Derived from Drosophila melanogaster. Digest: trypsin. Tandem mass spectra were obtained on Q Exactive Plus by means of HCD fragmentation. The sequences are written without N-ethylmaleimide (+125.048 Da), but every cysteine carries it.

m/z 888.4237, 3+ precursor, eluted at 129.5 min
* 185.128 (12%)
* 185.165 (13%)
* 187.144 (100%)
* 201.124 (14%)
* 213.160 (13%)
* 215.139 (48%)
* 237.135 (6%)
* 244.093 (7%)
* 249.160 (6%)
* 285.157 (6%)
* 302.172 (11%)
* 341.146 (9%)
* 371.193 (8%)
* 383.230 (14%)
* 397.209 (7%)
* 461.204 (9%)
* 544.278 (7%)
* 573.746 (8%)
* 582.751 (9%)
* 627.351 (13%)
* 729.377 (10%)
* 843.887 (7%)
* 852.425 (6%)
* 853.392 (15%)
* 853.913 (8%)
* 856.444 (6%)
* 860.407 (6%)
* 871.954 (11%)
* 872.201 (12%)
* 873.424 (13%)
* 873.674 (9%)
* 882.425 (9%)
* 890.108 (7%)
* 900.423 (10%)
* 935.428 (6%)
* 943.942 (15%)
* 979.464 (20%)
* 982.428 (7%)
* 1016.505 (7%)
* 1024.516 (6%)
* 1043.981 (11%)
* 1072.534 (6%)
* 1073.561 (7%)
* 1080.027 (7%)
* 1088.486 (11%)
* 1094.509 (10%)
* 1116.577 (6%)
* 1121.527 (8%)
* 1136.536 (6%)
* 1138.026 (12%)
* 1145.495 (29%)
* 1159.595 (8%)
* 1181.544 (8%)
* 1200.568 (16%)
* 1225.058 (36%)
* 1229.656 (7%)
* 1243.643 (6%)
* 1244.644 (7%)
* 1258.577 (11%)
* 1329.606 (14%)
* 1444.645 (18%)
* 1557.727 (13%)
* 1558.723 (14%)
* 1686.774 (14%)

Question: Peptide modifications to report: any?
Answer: No, none to report.

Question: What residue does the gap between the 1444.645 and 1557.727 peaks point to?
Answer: The difference is 113.082, which corresponds to leucine or isoleucine (L/I), residue mass 113.084.

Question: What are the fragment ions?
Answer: y3 (397.209); y4 (544.278); y7 (853.392); y8 (982.428); y9 (1145.495); y10 (1258.577); y11 (1329.606); y12 (1444.645); y13 (1557.727); y14 (1686.774); y14^2 (843.887); y15^2 (900.423); y16^2 (943.942); y17^2 (979.464); y18^2 (1043.981); y19^2 (1094.509); y20^2 (1138.026); y21^2 (1181.544); y22^2 (1225.058); b2 (215.139); b3 (302.172); y16-NH3^2 (935.428); b4-H2O (371.193); a2 (187.144); AL internal (185.128); LS internal (201.124); y13 iso1 (1558.723)

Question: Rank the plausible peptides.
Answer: TLSSSTEASLEIDALYEGHDFYSK - 99%

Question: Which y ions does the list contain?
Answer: y3, y4, y7, y8, y9, y10, y11, y12, y13, y14, y15, y16, y17, y18, y19, y20, y21 and y22.

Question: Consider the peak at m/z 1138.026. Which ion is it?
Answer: Peak m/z 1138.026 -> y20^2: the last 20 residues (STEASLEIDALYEGHDFYSK), charge 2+.

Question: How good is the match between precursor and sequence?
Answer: Error in ppm: +7.7 (calculated m/z 888.4168).